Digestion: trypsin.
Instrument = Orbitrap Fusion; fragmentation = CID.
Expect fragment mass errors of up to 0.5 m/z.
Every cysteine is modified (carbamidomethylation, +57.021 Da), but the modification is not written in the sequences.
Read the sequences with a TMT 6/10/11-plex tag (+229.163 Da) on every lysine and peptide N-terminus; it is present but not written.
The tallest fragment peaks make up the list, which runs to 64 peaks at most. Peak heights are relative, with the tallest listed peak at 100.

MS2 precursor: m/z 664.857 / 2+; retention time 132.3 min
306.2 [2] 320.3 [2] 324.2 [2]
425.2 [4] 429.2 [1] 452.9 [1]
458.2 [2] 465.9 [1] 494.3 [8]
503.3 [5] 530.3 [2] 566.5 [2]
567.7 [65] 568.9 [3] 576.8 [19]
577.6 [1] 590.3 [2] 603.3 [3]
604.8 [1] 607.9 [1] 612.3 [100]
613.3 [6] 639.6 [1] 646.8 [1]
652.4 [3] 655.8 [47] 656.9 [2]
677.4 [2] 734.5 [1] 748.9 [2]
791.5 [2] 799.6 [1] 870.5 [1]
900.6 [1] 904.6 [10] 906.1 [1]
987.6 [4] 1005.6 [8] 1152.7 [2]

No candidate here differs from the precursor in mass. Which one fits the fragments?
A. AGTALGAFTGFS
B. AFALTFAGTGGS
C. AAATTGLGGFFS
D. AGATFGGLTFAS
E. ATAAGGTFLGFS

D, that is, AGATFGGLTFAS. Looking at matched b and y ions, we get 3 for A, 0 for B, 0 for C, 13 for D and 1 for E.

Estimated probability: 99%
Ions assigned:
mz,ion
324.2,y3+
425.2,y4+
652.4,y7+
677.4,b5+
734.5,b6+
791.5,b7+
904.6,b8+
1005.6,b9+
1152.7,b10+
306.2,y3-H2O+
987.6,b9-H2O+
655.8,p-H2O++